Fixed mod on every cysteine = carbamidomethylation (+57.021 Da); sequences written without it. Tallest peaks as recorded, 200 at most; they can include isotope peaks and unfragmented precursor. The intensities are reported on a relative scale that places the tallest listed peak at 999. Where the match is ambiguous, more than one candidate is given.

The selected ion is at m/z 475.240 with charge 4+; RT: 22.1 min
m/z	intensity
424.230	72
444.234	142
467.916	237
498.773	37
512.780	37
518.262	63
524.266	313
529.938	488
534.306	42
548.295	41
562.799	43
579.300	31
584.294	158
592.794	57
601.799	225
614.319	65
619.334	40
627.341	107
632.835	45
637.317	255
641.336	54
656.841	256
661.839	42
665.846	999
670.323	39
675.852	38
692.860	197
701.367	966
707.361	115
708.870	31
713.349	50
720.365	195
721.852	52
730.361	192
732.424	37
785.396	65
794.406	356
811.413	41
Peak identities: 424.230 y_7(2+) | 444.234 y_11(3+) | 467.916 y_12(3+) | 529.938 y_13(3+) | 584.294 y_14(3+) | 656.841 y_11-H2O(2+) | 665.846 y_11(2+) | 692.860 y_12-NH3(2+) | 701.367 y_12(2+) | 732.424 y_6 | 785.396 y_13-H2O(2+) | 794.406 y_13(2+)
Shortlist:
- FYWAPTREDRIGVCK 90%
Modifications: only the fixed ones
Chemical formula: C86H128N24O23S

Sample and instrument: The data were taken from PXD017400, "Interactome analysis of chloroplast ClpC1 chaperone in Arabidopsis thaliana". Biological source: Arabidopsis thaliana. Cleaved with trypsin. The experiment used Q Exactive as its mass spectrometer.